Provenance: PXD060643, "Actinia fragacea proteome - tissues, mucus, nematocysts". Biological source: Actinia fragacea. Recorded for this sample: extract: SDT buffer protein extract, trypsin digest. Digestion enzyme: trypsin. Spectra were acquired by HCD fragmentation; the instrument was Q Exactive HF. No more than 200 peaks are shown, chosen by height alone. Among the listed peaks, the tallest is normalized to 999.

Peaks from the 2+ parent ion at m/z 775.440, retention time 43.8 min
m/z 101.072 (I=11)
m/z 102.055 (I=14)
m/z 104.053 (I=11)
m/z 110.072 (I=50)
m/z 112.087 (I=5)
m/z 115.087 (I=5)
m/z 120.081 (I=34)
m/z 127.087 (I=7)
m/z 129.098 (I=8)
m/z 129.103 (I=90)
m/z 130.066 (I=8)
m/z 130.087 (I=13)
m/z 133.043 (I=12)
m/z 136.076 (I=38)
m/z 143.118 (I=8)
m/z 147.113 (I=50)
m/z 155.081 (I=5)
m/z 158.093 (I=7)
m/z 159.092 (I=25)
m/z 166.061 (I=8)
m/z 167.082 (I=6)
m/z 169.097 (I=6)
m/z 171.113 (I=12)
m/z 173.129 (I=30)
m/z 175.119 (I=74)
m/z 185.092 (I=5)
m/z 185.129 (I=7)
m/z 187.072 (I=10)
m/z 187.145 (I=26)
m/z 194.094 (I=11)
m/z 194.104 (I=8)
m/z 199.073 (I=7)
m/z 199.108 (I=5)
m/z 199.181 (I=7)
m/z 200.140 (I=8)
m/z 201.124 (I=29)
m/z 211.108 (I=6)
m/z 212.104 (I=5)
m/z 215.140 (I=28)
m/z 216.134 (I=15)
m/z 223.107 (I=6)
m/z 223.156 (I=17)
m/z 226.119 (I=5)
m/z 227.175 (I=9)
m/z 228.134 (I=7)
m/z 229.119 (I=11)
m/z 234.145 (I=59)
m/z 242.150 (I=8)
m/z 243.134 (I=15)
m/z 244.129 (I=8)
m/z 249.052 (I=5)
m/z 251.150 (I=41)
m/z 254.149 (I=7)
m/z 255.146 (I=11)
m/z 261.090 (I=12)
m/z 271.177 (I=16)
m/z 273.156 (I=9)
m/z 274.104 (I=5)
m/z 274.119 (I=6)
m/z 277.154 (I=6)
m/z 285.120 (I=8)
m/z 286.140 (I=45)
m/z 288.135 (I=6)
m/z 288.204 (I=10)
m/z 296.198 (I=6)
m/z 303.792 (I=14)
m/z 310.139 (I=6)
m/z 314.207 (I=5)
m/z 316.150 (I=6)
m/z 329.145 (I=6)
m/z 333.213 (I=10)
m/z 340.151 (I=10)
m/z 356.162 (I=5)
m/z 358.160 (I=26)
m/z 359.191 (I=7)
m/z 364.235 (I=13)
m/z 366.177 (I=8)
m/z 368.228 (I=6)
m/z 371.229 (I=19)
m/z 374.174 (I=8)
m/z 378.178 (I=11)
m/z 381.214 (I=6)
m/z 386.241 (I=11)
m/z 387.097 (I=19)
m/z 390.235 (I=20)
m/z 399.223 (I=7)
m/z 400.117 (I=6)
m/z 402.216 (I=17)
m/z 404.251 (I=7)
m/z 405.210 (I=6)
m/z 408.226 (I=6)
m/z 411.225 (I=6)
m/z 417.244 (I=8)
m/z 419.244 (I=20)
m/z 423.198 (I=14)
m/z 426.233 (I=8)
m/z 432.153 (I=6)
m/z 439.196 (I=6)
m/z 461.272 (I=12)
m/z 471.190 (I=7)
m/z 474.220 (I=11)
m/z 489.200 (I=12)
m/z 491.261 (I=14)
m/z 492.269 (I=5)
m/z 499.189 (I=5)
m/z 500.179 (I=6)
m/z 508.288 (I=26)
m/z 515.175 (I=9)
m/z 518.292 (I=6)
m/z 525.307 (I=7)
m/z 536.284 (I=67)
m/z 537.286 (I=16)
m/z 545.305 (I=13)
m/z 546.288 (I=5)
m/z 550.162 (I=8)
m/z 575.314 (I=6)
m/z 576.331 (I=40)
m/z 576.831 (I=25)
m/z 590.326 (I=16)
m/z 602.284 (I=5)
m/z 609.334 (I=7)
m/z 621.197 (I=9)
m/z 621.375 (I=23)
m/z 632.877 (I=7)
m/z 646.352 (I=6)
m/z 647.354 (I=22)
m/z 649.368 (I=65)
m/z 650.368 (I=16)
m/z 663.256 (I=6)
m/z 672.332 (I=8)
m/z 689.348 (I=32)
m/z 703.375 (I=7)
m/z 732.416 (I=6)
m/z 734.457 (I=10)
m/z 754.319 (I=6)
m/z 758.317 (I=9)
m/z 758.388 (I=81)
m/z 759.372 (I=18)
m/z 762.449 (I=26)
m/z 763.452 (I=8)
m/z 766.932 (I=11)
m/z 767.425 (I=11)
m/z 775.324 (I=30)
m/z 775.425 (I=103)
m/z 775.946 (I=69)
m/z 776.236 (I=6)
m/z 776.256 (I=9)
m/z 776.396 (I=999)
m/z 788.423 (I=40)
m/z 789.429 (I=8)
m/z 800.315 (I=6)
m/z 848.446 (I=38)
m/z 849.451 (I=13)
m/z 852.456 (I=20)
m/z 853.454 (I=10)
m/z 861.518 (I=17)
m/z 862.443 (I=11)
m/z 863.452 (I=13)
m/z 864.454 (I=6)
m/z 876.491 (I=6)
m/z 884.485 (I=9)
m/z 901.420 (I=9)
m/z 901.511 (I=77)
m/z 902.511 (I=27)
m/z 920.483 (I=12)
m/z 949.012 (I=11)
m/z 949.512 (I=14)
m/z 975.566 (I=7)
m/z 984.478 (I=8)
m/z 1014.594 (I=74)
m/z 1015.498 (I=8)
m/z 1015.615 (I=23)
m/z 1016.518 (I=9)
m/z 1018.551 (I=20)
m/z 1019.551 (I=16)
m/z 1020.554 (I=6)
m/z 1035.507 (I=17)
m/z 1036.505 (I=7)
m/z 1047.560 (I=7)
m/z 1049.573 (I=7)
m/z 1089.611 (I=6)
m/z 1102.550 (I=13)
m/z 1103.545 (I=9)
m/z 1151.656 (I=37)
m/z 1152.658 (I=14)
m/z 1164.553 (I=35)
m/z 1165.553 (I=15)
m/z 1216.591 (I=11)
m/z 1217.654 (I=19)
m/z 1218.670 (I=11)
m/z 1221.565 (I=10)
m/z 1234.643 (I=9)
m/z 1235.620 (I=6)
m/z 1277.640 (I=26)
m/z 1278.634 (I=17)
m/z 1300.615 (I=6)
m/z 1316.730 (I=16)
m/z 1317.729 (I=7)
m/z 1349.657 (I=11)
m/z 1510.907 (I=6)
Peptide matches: {"LGDIHLLVNNAGVSK": "99%"}
Mods: none
Formula: C68H116N20O21
Cleavages seen: 13 of 14
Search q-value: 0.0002
Protein match: D-erythrulose reductase-like (LOC116308642, A0A6P8J5K9)
Order not shown by the fragments: L1-G2
Fragment assignments: Imm-H at 110.072, y1-H2O+ at 129.103, y1-NH3+ at 130.087, a2+ at 143.118, y1+ at 147.113, b2+ at 171.113, y2-H2O+ at 216.134, internal GVS-H2O at 226.119, internal AGV at 228.134, y2+ at 234.145, internal GVS at 244.129, b3+ at 286.140, y3+ at 333.213, internal IHL at 364.235, internal DIH at 366.177, a4+ at 371.229, b4-H2O+ at 381.214, y4+ at 390.235, b4+ at 399.223, internal GDIH at 423.198, y5+ at 461.272, a5+ at 508.288, b5+ at 536.284, b5+ isotope at 537.286, b10++ at 545.305, y6+ at 575.314, y11++ at 576.331, y11++ isotope at 576.831, b12++ at 609.334, a6+ at 621.375, y12++ at 632.877, b6+ at 649.368, b6+ isotope at 650.368, y7-NH3+ at 672.332, a7+ at 734.457, b7+ at 762.449, b7+ isotope at 763.452, prec-NH3++ at 766.932, y8+ at 788.423, y8+ isotope at 789.429, b8+ at 861.518, y9-NH3+ at 884.485, y9+ at 901.511, y9+ isotope at 902.511, b9+ at 975.566, y10+ at 1014.594, b10+ at 1089.611, y11+ at 1151.656, y11+ isotope at 1152.658, b12+ at 1217.654, b13+ at 1316.730, b13+ isotope at 1317.729